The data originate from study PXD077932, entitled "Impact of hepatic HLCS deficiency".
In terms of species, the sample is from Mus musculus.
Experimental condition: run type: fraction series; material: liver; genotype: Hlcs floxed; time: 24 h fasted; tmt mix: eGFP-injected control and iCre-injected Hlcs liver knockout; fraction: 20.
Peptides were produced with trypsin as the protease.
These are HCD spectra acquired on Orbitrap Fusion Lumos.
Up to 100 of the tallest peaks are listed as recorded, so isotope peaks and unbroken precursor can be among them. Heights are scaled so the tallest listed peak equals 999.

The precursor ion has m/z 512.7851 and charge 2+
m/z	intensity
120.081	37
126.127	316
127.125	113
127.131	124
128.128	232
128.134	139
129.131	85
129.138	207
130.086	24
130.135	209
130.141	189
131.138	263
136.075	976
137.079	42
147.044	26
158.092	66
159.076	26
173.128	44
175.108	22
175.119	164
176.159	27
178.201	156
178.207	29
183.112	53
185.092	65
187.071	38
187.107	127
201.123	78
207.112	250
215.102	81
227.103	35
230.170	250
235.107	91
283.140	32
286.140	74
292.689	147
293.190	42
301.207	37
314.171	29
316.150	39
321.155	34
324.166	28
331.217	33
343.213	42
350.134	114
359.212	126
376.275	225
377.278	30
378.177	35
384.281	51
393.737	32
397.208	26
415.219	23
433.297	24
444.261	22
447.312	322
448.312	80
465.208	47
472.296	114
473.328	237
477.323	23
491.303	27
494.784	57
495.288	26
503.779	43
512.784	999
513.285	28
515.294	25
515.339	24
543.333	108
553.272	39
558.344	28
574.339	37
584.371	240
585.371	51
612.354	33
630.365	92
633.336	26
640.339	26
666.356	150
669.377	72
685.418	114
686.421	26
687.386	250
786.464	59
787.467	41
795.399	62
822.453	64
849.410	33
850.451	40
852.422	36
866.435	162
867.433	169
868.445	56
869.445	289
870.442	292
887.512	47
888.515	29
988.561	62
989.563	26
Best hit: (tmt)-ELASGYR (99%)
Modifications: a TMT 6/10/11-plex tag on the N-terminus
Theoretical neutral mass: 1023.5552 Da
Mass error: +0.4 ppm
Share of listed intensity explained: 54%
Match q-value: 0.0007
Protein's organism: Mus musculus
Residues whose order the peaks leave open: none
Assignments: reporter ion (126.127) | reporter ion (127.125) | reporter ion (127.131) | reporter ion (128.128) | reporter ion (128.134) | reporter ion (129.131) | reporter ion (129.138) | reporter ion (130.135) | reporter ion (130.141) | reporter ion (131.138) | imm(Y) (136.075) | imm(Y) isotope (137.079) | y1-NH3 (158.092) | y1 (175.119) | cleaved tag (230.170) | y2-NH3 (321.155) | a1 (331.217) | b1 (359.212) | y3-NH3 (378.177) | y4-NH3 (465.208) | b2 (472.296) | precursor-H2O++ (503.779) | precursor++ (512.784) | precursor++ isotope (513.285) | a3 (515.339) | b3 (543.333) | y5 (553.272) | b4-H2O (612.354) | b4 (630.365) | y6 (666.356) | b5-H2O (669.377) | b5 (687.386) | a6 (822.453) | b6 (850.451)